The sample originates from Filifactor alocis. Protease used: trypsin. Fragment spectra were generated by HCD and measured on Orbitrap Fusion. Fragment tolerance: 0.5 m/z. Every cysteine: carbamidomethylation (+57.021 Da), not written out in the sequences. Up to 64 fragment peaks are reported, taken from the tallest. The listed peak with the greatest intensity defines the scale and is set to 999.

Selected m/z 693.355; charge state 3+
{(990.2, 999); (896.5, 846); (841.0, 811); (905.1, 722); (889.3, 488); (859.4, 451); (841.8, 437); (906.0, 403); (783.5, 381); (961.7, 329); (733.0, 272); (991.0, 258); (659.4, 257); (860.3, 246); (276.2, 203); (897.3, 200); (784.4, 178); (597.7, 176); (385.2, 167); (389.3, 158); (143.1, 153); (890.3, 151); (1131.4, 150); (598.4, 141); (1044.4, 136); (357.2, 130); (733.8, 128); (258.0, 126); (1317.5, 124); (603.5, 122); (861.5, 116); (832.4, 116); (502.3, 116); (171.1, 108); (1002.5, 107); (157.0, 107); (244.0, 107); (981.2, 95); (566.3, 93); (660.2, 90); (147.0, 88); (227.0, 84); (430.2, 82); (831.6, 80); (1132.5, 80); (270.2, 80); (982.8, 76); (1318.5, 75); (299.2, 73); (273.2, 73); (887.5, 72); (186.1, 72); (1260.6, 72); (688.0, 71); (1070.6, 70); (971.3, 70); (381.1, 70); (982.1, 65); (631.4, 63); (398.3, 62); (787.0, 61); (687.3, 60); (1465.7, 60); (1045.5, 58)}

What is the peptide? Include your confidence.
VGIQDTFGESGKPMELIEK (high)

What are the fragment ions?
y1 at 147.0, b2 at 157.0, y2-18 at 258.0, b3 at 270.2, y2 at 276.2, y3 at 389.3, b4 at 398.3, y7^2+ at 430.2, y4 at 502.3, y10^2+ at 566.3, y5 at 631.4, prec-18^3+ at 687.3, y13^2+ at 733.0, y14^2+ at 783.5, y15^2+ at 841.0, y7 at 859.4, y7 13C at 860.3, y16^2+ at 905.1, y17^2+ at 961.7, y18^2+ at 990.2, y9 at 1044.4, y9 13C at 1045.5, y10 at 1131.4, y10 13C at 1132.5, y11 at 1260.6, y12 at 1317.5, y12 13C at 1318.5

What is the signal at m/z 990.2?
Identity of m/z 990.2: y18^2+ - the last 18 residues (GIQDTFGESGKPMELIEK), charge 2+.